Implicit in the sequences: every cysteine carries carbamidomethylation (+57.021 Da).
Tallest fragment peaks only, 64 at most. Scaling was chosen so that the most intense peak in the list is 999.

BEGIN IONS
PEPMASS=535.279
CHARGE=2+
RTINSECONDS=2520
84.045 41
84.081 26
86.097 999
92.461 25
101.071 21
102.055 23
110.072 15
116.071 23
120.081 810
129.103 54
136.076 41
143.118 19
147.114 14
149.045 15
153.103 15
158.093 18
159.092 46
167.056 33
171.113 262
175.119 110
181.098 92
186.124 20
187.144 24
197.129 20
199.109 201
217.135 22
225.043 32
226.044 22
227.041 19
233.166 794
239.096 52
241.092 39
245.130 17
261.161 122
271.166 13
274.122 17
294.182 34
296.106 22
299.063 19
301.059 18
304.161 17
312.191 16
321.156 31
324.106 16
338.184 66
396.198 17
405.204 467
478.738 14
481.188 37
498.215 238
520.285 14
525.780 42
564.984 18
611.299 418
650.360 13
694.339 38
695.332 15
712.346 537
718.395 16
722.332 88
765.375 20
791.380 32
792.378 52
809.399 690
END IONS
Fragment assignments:
ion	m/z
imm(L/I)	86.097
imm(F)	120.081
imm(Y)	136.076
y1-NH3	158.093
internal-PT-CO	171.113
y1	175.119
internal-PT-H2O	181.098
internal-PT	199.109
internal-FP-CO	217.135
a2	233.166
internal-FP	245.130
b2	261.161
internal-IC	274.122
internal-PTI-H2O	294.182
internal-PTI	312.191
y2-NH3	321.156
y2	338.184
y6-H2O^2+	396.198
y6^2+	405.204
y7^2+	478.738
y3-NH3	481.188
y3	498.215
y4	611.299
y5-H2O	694.339
y5	712.346
y6-NH3	792.378
y6	809.399
Best match: IFPTICYR (near certain)
Modifications: only the fixed ones
Chemical formula: C50H76N12O12S
Calculated mass: 1068.5426 Da
From protein: Defensin-like protein 196 (ATTI4, Q8RYE7)
Protein positions: 50-57
Residues whose order the peaks leave open: none

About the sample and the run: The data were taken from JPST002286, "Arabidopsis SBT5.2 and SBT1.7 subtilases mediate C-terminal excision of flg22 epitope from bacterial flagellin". Recorded for this sample: organism: Arabidopsis thaliana; strain: Columbia; material: submerged culture medium; genotype: wild type; medium: B5 liquid medium with 1% sucrose; extract: Lys-C/trypsin digest. Digested with trypsin. These are HCD spectra acquired on Q Exactive.